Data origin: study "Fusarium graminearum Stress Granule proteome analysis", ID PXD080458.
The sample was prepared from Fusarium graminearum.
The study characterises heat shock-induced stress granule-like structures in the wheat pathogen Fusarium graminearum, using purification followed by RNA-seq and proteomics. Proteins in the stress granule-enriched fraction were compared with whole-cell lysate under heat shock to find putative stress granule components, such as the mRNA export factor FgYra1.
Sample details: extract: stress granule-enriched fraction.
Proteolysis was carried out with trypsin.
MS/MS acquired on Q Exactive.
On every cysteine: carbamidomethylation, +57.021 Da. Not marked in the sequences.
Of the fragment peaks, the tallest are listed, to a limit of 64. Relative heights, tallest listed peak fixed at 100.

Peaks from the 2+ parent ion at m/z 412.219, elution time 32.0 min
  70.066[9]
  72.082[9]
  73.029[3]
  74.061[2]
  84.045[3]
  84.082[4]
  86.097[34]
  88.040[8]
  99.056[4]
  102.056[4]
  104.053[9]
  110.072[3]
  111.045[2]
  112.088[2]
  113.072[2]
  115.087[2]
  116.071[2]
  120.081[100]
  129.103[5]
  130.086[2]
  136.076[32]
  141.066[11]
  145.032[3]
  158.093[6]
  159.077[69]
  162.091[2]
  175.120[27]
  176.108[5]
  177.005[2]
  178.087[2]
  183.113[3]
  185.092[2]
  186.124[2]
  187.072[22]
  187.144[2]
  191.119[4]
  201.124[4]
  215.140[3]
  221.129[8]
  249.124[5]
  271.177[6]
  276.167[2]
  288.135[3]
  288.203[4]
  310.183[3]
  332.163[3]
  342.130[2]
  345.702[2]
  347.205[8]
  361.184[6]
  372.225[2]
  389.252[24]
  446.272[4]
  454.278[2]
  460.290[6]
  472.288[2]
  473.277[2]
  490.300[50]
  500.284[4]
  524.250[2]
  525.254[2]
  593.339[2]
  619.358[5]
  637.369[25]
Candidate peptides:
#1 DAFTTLR (0.99)
Molecular formula: C36H58N10O12; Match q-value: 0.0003; Order not shown by the fragments: D1-A2
Matched peaks:
175.12 → y_1
288.20 → y_2
389.25 → y_3
490.30 → y_4
637.37 → y_5
187.07 → b_2
158.09 → y_1-NH3
271.18 → y_2-NH3
372.23 → y_3-NH3
472.29 → y_4-H2O
473.28 → y_4-NH3
619.36 → y_5-H2O
310.18 → y_5-H2O++
345.70 → y_6-H2O++
88.04 → a_1
159.08 → a_2
187.14 → int. TL-CO
215.14 → int. TL
221.13 → int. FT-CO
249.12 → int. FT
74.06 → immonium T
86.10 → immonium L/I
112.09 → immonium R-NH3
120.08 → immonium F